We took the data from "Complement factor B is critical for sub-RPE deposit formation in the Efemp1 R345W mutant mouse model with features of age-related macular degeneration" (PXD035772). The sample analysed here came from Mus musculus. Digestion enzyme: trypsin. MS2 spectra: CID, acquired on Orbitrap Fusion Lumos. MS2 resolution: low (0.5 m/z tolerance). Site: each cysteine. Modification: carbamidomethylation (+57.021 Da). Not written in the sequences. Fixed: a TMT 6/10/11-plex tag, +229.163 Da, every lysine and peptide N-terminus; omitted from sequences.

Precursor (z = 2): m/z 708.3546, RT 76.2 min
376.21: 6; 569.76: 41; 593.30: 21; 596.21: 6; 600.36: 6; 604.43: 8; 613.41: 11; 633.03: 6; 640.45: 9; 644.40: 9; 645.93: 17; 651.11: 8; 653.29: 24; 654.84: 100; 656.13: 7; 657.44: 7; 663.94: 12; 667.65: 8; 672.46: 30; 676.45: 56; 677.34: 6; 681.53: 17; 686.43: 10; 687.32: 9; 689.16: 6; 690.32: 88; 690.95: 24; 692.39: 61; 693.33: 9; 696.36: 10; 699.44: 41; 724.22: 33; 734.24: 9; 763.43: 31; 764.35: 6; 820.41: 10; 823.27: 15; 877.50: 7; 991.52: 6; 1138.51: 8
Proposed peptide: YTVVAGGNM(ox)STA (confidence 99%)
Monoisotopic mass: 1414.6965 Da; Error: -1.3 ppm; Backbone bonds with an ion: 7 of 11; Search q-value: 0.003; Measured neutral mass: 1414.695 Da; Termini: one end was not made by the enzyme
Fragment ions:
* 593.30 = b3
* 596.21 = y6
* 653.29 = y7
* 692.39 = b4
* 693.33 = b4+i
* 699.44 = precursor-H2O(2+)
* 724.22 = y8
* 763.43 = b5
* 764.35 = b5+i
* 820.41 = b6
* 823.27 = y9
* 877.50 = b7
* 991.52 = b8
* 1138.51 = b9